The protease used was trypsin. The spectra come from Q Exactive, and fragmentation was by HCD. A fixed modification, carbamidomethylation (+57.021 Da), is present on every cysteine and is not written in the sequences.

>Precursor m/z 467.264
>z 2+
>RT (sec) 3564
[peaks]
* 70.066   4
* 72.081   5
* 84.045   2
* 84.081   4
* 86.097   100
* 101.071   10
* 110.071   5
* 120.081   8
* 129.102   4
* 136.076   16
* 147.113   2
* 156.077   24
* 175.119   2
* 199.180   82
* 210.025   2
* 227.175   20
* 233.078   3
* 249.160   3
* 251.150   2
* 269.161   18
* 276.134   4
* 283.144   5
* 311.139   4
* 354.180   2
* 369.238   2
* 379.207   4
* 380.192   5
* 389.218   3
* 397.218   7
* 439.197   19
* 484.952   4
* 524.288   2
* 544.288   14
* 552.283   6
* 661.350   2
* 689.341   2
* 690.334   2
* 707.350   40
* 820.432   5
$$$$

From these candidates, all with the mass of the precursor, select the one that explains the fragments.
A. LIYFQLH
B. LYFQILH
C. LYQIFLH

LIYFQLH, listed as A.

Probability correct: 0.99
Ion assignments:
imm(Q-NH3) 84.045
imm(L/I) 86.097
imm(Q) 101.071
imm(H) 110.071
imm(F) 120.081
imm(Y) 136.076
y1 156.077
a2 199.180
b2 227.175
y2-H2O 251.150
y2 269.161
int(FQ) 276.134
int(YF-CO) 283.144
int(YF) 311.139
y5²⁺ 354.180
y3-H2O 379.207
y3-NH3 380.192
int(FQL) 389.218
y3 397.218
int(YFQ) 439.197
y4 544.288
int(IYFQ) 552.283
y5 707.350
y6 820.432